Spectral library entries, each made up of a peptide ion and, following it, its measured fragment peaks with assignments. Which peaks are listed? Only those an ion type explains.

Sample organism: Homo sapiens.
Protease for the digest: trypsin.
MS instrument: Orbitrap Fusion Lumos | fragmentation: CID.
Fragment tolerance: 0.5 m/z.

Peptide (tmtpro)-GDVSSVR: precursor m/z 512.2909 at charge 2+
175.1(14) [y1]
257.1(3) [y2-NH3]
362.3(3) [b1]
448.3(3) [y4]
477.1(95) [b2]
478.2(8) [b2+i]
503.4(79) [prec-H2O(2+)]
547.4(100) [y5]
576.2(6) [b3]
635.3(13) [a4]
663.1(5) [b4]
732.4(11) [b5-H2O]
750.3(16) [b5]
849.2(19) [b6]
850.4(3) [b6+i]
Match probability: 0.98

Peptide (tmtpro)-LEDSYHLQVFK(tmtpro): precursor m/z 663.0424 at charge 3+
418.3(3) [b1]
451.2(27) [y1]
452.3(7) [y1+i]
525.5(81) [b6(2+)]
538.3(9) [y6(2+)]
547.2(3) [b2]
581.9(56) [b7(2+)]
598.4(79) [y2]
599.4(16) [y2+i]
620.0(5) [y7(2+)]
646.0(100) [b8(2+)]
679.4(2) [y3-H2O]
686.3(2) [b9-H2O(2+)]
695.6(82) [b9(2+)]
697.3(38) [y3]
698.3(13) [y3+i]
769.2(22) [b10(2+)]
808.4(10) [y4-NH3]
809.4(4) [y4-NH3+i]
825.4(29) [y4]
826.5(13) [y4+i]
912.4(17) [b5]
913.4(9) [b5+i]
938.5(13) [y5]
939.5(6) [y5+i]
1049.4(8) [b6]
1050.3(2) [b6+i]
Match probability: 0.99

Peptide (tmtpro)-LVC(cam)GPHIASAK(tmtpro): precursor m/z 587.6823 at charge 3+
451.2(18) [y1]
484.8(100) [b6(2+)]
514.2(3) [y7(2+)]
517.2(3) [b2]
522.2(12) [y2]
523.1(4) [y2+i]
541.2(51) [b7(2+)]
542.8(7) [y8(2+)]
576.8(52) [b8(2+)]
581.6(30) [prec-H2O(3+)]
609.3(25) [y3]
611.3(12) [b9-H2O(2+)]
620.3(10) [b9(2+)]
655.9(12) [b10(2+)]
677.2(4) [b3]
680.3(53) [y4]
734.2(6) [b4]
793.3(11) [y5]
794.1(6) [y5+i]
Match probability: 0.99

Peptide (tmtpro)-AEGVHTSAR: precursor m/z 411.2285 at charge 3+
277.2(14) [y5-H2O(2+)]
286.2(23) [y5(2+)]
333.2(6) [y3]
355.2(5) [y7-H2O(2+)]
364.2(16) [y7(2+)]
376.2(4) [b1]
399.7(23) [b5(2+)]
405.2(100) [prec-H2O(3+)]
434.1(20) [y4]
435.1(3) [y4+i]
450.2(6) [b6(2+)]
505.2(12) [b2]
506.2(1) [b2+i]
562.2(9) [b3]
563.2(1) [b3+i]
571.1(7) [y5]
572.2(2) [y5+i]
661.3(20) [b4]
662.3(3) [b4+i]
Match probability: 0.99

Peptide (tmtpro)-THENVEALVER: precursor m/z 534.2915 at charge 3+
175.1(3) [y1]
272.2(9) [b2(2+)]
304.0(4) [y2]
336.6(27) [b3(2+)]
385.1(4) [y3-H2O]
393.7(100) [b4(2+)]
403.2(16) [y3]
404.2(3) [y3+i]
406.1(8) [b1]
443.2(66) [b5(2+)]
498.2(3) [y4-H2O]
499.2(14) [y4-NH3 or b6-NH3(2+)]
507.8(52) [b6(2+)]
515.1(3) [a2]
516.2(26) [y4]
517.2(4) [y4+i]
528.4(82) [prec-H2O(3+)]
543.2(38) [b2 or b7(2+)]
587.2(35) [y5]
588.2(7) [y5+i]
599.9(14) [b8(2+)]
649.4(6) [b9(2+)]
672.3(5) [b3]
698.2(3) [y6-H2O]
713.8(7) [b10(2+)]
716.3(65) [y6]
815.5(23) [y7]
929.4(15) [y8]
930.4(3) [y8+i]
Match probability: 0.99